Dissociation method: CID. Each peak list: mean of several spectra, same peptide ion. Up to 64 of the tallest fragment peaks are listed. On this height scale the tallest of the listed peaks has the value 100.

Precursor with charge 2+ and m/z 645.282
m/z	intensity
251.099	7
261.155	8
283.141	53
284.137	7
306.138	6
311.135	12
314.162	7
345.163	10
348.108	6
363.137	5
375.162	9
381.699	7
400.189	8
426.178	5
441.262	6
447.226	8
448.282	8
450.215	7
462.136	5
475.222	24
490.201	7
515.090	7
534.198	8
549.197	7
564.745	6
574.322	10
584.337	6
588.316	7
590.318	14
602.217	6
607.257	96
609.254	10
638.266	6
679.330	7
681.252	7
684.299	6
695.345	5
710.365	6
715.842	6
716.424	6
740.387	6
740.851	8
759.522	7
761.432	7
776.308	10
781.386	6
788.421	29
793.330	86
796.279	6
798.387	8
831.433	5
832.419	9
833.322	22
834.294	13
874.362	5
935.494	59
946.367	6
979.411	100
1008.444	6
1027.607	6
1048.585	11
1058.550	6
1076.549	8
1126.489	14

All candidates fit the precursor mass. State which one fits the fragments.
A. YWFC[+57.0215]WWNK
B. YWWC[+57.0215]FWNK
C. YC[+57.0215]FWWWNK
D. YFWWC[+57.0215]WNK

The peptide is YFWWC[+57.0215]WNK (D). Compare the matched b and y ions: 4 for A, 3 for B, 3 for C and 8 for D.

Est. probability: 99%
Fragment annotation:
  261.155 y2
  447.226 y3
  607.257 y4
  793.330 y5
  979.411 y6
  490.201 y6^2+
  1126.489 y7
  311.135 b2
  776.308 y5-17
  283.141 a2